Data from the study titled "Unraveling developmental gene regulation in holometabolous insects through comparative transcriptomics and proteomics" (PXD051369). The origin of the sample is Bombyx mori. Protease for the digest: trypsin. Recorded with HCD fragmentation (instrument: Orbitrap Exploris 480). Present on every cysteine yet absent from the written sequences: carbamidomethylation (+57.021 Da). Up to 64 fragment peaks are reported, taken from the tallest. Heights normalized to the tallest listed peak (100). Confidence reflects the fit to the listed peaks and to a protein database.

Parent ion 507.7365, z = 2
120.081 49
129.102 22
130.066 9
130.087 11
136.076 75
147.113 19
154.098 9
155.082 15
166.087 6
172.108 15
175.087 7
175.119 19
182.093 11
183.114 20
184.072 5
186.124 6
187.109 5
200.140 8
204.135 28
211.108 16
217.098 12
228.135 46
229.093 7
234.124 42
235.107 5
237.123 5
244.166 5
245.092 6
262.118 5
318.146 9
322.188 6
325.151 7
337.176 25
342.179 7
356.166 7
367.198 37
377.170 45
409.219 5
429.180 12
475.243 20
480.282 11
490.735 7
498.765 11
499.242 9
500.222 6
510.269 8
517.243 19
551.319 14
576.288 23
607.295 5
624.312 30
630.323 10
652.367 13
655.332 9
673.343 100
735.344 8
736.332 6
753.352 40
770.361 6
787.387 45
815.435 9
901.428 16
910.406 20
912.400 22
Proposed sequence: NFENTSFR
Conf.: 99%
Alternatives: none
Modified residues: none; Elemental formula: C44H63N13O15; Monoisotopic mass: 1013.4567 Da; Share of listed intensity explained: 20%; Protein: Uncharacterized protein (A0A8R2AQD5); Residues: 238-245; Neutral mass: 1013.458 Da; Residues the ladder does not order: N1-F2
Fragment annotation:
120.081 49 immonium F
129.102 22 ?
130.066 9 ?
130.087 11 ?
136.076 75 ?
147.113 19 ?
154.098 9 ?
155.082 15 ?
166.087 6 ?
172.108 15 ?
175.087 7 ?
175.119 19 y1
182.093 11 ?
183.114 20 ?
184.072 5 ?
186.124 6 ?
187.109 5 ?
200.140 8 ?
204.135 28 ?
211.108 16 ?
217.098 12 ?
228.135 46 ?
229.093 7 ?
234.124 42 a2
235.107 5 ?
237.123 5 ?
244.166 5 ?
245.092 6 b2-17
262.118 5 b2
318.146 9 ?
322.188 6 y2
325.151 7 ?
337.176 25 ?
342.179 7 ?
356.166 7 ?
367.198 37 ?
377.170 45 ?
409.219 5 y3
429.180 12 ?
475.243 20 ?
480.282 11 ?
490.735 7 ?
498.765 11 ?
499.242 9 ?
500.222 6 ?
510.269 8 y4
517.243 19 ?
551.319 14 ?
576.288 23 ?
607.295 5 ?
624.312 30 y5
630.323 10 ?
652.367 13 ?
655.332 9 ?
673.343 100 ?
735.344 8 y6-18
736.332 6 y6-17
753.352 40 y6
770.361 6 ?
787.387 45 ?
815.435 9 ?
901.428 16 ?
910.406 20 ?
912.400 22 ?
Probable co-eluting peptide: LNNPTGGWR [z=2] - b2 228.135, b3 342.179, y4 475.243, y5 576.288, y6 673.343, y7 787.387, y8 901.428